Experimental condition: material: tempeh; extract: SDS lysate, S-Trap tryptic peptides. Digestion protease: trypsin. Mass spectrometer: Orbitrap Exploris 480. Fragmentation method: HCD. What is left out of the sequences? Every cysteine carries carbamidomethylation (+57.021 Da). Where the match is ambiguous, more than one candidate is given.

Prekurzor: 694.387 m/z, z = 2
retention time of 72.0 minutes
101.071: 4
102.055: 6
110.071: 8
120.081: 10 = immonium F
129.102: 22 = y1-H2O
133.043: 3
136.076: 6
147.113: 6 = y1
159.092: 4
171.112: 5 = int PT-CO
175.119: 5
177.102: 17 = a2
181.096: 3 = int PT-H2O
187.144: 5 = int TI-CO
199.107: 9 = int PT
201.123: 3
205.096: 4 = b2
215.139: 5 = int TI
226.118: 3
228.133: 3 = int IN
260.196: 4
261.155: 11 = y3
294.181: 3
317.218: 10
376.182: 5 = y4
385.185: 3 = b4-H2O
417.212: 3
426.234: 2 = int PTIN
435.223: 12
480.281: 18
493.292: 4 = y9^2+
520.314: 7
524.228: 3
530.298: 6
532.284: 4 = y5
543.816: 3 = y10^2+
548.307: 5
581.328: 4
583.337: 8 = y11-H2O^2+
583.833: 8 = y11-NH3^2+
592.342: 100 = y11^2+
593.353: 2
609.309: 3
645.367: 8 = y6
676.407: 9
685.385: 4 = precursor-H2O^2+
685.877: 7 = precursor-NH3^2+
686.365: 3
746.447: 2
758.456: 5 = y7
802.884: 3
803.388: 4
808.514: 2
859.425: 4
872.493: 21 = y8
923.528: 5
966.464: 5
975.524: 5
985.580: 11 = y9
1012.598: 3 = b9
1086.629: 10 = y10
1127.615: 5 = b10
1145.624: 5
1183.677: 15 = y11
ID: GFPTINILRN(deam)GGK
Probability correct: 0.99
Other possibilities: none in contention
PTMs: deamidation on N10 | Theoretical neutral mass: 1386.7619 Da | Cleavages seen: 10 of 12 | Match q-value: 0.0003 | Residues the ladder does not order: G1-F2